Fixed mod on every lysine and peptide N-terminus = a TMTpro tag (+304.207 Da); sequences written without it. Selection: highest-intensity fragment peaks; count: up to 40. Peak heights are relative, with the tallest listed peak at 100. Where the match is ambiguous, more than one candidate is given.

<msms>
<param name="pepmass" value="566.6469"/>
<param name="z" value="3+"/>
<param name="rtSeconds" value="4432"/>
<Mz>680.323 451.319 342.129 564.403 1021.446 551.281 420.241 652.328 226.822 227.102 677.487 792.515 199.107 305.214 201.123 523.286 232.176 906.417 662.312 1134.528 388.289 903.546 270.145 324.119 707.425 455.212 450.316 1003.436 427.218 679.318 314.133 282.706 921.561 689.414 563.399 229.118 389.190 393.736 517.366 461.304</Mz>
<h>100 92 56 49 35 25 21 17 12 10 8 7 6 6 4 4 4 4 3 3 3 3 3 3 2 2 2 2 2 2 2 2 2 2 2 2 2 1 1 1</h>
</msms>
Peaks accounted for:
internal EP-CO	199.107
internal DL-CO	201.123
internal EP	227.102
internal DL	229.118
y2^2	282.706
cleaved tag	305.214
internal PED-H2O	324.119
internal PED	342.129
b1	420.241
y1	451.319
internal PEDL	455.212
a2	523.286
b2	551.281
y2	564.403
a3	652.328
b3-H2O	662.312
y3	677.487
b3	680.323
y4	792.515
y5-H2O	903.546
b5	906.417
y5	921.561
b6-H2O	1003.436
b6	1021.446
b7	1134.528
Top candidate: DMEPEDLLK (prob. 0.99)
Modifications: only the fixed ones | Formula: C62[13C]14H126N12[15N]4O24S | Calculated monoisotopic mass: 1696.9203 Da | Precursor mass error: -0.8 ppm | Explained intensity: 92% | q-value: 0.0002 | Neutral mass: 1696.919 Da

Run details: Digestion of the proteins employed trypsin. Spectra from Orbitrap Fusion Lumos.